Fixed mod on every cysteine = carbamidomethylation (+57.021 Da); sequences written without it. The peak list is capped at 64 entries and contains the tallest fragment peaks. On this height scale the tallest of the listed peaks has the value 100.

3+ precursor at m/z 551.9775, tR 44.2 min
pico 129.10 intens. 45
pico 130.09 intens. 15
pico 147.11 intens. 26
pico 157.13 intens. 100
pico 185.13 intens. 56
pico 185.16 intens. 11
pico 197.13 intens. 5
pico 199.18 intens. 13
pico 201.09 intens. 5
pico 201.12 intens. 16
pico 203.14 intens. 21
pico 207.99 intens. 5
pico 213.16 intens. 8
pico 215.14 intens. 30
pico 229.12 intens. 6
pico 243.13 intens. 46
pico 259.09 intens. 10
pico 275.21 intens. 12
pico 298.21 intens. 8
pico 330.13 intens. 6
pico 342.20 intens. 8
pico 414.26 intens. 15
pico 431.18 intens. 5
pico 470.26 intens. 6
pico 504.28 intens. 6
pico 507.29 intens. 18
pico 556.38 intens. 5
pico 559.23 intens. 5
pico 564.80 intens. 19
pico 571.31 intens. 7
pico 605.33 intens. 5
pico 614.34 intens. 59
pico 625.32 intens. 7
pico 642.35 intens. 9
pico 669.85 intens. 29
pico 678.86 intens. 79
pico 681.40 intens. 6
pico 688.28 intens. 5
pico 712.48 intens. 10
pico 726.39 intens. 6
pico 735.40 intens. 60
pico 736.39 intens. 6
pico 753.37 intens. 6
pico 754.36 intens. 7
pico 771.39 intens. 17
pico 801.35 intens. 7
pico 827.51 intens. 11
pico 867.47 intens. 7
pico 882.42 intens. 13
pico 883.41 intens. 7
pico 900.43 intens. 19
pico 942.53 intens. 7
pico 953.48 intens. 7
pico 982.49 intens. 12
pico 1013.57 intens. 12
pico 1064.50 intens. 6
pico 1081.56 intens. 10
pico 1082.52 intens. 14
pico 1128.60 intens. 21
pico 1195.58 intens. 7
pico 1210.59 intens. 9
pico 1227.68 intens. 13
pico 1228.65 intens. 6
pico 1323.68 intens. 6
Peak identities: 147.11 [y(1)], 275.21 [y(2)], 556.38 [y(5)], 712.48 [y(6)], 827.51 [y(7)], 414.26 [y(7)(2+)], 942.53 [y(8)], 1013.57 [y(9)], 507.29 [y(9)(2+)], 1128.60 [y(10)], 564.80 [y(10)(2+)], 1227.68 [y(11)], 614.34 [y(11)(2+)], 678.86 [y(12)(2+)], 735.40 [y(13)(2+)], 185.13 [b(2)], 298.21 [b(3)], 1195.58 [b(11)], 129.10 [y(1)-H2O], 130.09 [y(1)-NH3], 605.33 [y(11)-H2O(2+)], 669.85 [y(12)-H2O(2+)], 726.39 [y(13)-H2O(2+)], 157.13 [a(2)], 201.12 [int. EV-CO], 215.14 [int. IE-CO], 229.12 [int. EV], 243.13 [int. IE], 342.20 [int. IEV]
Best match: ALIEVDADDRPALKK
Probability: 0.99
Modified residues: none
Theoretical neutral mass: 1652.9097 Da
Error: +0.6 ppm
Share of listed intensity explained: 71%
Bond coverage: 12 of 14
Organism: Amycolatopsis mediterranei
Observed mass: 1652.911 Da
Residues the ladder does not order: A1-L2, A12-L13

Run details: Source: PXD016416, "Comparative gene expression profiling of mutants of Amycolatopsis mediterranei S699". This one is from Amycolatopsis mediterranei S699. Proteome profiling compares wild type Amycolatopsis mediterranei S699 with the mutant DCO#34, which produces 24-desmethylrifamycin B, at 42 h and 96 h of growth to study how rifamycin and its analog are made. A strain that does not produce the analog serves as negative control. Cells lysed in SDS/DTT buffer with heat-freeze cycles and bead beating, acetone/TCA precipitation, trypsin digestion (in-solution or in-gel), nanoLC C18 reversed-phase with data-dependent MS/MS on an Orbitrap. Experimental condition: material: cells. Digestion enzyme: trypsin. Instrument = Q Exactive.